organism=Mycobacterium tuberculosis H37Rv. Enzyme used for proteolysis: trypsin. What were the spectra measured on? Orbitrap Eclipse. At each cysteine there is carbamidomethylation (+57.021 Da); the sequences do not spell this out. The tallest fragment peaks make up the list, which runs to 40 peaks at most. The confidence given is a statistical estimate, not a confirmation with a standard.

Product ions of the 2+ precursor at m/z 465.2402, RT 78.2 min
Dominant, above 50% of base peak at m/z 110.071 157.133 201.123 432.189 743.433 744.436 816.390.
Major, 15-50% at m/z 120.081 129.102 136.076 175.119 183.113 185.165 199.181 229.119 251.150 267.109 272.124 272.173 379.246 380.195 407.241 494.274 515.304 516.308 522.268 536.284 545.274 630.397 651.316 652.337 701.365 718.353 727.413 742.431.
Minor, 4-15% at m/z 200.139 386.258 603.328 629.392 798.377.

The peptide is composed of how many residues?
Number of residues: 8.

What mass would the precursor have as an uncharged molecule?
Result 928.466 Da; calc: (m/z − 1.00728) × 2.

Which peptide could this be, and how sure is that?
- IDGVLHEF (95%)

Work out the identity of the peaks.
- 432.189: y3 +HEF
- 545.274: y4 +L
- 701.365: y6 +GV
- 816.390: y7 +D
- 229.119: b2 +ID
- 798.377: y7-H2O
- 201.123: a2
- 272.124: internal-DGV
- 380.195: internal-LHE
- 407.241: internal-GVLH
- 110.071: immonium H
- 120.081: immonium F

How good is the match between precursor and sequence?
Computed m/z 465.2400, giving +0.4 ppm error.

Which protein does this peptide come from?
DNA-directed RNA polymerase subunit alpha (rpoA, P9WGZ1), residues 56 to 63.

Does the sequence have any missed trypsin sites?
No.

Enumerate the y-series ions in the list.
y3, y4, y6 and y7.